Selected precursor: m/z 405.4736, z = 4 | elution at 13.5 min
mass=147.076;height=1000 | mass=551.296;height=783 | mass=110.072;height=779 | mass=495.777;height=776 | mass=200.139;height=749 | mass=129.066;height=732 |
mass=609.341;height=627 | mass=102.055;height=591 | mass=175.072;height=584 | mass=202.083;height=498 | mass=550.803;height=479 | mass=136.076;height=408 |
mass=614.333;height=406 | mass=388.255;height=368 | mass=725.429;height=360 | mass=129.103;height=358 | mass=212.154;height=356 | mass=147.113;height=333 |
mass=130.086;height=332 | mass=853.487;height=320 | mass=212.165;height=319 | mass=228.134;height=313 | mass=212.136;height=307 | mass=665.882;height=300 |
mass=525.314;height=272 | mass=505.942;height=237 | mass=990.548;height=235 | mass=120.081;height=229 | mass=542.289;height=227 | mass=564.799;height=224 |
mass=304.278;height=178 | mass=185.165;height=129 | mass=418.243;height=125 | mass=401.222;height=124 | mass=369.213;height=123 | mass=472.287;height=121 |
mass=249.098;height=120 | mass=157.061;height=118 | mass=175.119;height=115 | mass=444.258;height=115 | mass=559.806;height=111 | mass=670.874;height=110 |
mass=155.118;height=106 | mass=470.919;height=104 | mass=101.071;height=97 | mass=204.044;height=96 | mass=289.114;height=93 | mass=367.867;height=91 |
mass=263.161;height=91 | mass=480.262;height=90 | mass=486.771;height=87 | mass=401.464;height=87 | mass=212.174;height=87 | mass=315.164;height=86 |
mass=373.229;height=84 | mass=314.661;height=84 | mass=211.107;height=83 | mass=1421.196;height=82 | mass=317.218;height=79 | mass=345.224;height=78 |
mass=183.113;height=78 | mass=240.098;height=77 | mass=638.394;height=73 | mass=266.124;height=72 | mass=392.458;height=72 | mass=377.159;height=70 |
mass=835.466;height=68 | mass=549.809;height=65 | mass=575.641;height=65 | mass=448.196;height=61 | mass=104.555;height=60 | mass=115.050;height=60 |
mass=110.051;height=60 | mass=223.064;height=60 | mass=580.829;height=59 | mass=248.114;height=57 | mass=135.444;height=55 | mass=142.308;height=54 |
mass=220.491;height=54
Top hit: SSNLVQHQSIHAGIK [secure, 99%]
Formula: C69H115N23O22
Share of listed intensity explained: 64%
Precursor neutral mass: 1617.865 Da
Order not shown by the fragments: G13-I14
Annotation:
147.08 a2+
551.30 y10-NH3++
110.07 Imm-H
495.78 y9++
200.14 int. NL-CO
129.07 int. AG
609.34 y11++
175.07 b2+
202.08 int. SN
550.80 y10-H2O++
388.26 y4+
725.43 y7+
129.10 y1-H2O+
147.11 y1+
130.09 y1-NH3+
853.49 y8+
228.13 int. NL
665.88 y12++
525.31 y5+
990.55 y9+
418.24 y8-H2O++
157.06 b2-H2O+
444.26 y12+++
559.81 y10++
101.07 Imm-Q
289.11 b3+
263.16 y5++
486.77 y9-H2O++
315.16 int. SNL
317.22 y3+
638.39 y6+
266.12 int. QH

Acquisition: The specimen is from Homo sapiens. The sample: strain: U2OS; material: cells; method: Q Exactive HF; fraction: F5. Proteolysis: trypsin. Note that fragmentation was by HCD.